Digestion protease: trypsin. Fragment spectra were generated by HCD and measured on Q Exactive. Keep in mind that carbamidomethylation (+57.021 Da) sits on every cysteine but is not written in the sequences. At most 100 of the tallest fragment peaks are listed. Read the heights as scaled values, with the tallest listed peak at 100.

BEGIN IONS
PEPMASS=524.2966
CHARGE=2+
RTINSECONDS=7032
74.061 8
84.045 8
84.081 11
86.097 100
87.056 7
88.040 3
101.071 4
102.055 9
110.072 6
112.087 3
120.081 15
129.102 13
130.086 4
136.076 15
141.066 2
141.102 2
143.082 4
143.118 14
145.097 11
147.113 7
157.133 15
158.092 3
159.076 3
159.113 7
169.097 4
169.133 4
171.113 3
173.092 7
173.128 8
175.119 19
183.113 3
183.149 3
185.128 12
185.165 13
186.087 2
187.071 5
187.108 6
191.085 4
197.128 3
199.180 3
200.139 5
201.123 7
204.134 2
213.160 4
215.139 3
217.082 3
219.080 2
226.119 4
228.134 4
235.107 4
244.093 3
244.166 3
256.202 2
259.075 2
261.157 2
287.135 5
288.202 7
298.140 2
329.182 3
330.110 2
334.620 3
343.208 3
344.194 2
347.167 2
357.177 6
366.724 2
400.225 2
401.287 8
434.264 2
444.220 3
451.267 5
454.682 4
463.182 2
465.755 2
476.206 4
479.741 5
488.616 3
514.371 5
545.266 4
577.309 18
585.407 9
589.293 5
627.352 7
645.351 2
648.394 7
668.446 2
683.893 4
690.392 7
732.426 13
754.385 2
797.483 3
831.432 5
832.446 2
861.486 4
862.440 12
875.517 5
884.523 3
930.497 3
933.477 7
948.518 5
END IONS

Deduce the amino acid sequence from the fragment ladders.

Precursor m/z = 524.2966, charge = 2+, neutral mass = 1046.579 Da.

y ladder, starting at 19.018 for water plus a proton, read from the C-terminus:
y1 175.119: +156.101 = R
y2 288.202: +113.083 = L/I
y3 401.287: +113.085 = L/I
y4 514.371: +113.084 = L/I
y5 585.407: +71.036 = A
y7 861.486: +276.079 = a mass that would fit E + M(+15.99)
y8 948.518: +87.032 = S
The gap from the last y ion to the whole peptide (MH+) is 99.07, which corresponds to V

b series, read from the N-terminus, beginning at a proton (1.007):
b2 187.108: +186.101 = a mass that would fit S + V
b4 463.182: +276.074 = a mass that would fit E + M(+15.99)

These singly charged ions give only part of the sequence: VS[gap 276.074]ALLLR. Mass does not tell L from I, so L stands for either.

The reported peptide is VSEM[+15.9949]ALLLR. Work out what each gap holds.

- EM[+15.9949]: calculated 276.078, observed 276.074
The whole peptide comes to 1046.579 Da, against 1046.579 measured.

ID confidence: 99%
Marked peaks:
m/z 84.045: immonium E-H2O
m/z 86.097: immonium L/I
m/z 102.055: immonium E
m/z 112.087: immonium R-NH3
m/z 158.092: y1-NH3
m/z 159.113: a2
m/z 169.097: b2-H2O
m/z 175.119: y1
m/z 187.108: b2
m/z 288.202: y2
m/z 298.140: b3-H2O
m/z 366.724: y6++
m/z 401.287: y3
m/z 463.182: b4
m/z 465.755: y8-H2O++
m/z 514.371: y4
m/z 585.407: y5
m/z 668.446: y6-CH4SO
m/z 797.483: y7-CH4SO
m/z 861.486: y7
m/z 884.523: y8-CH4SO
m/z 948.518: y8
Apparently also in the isolation window: IAGDLPASFR (2+, m/z 523.78): b2 185.128, b4 357.177, y5 577.309, y6 690.392, y8 862.440, y9 933.477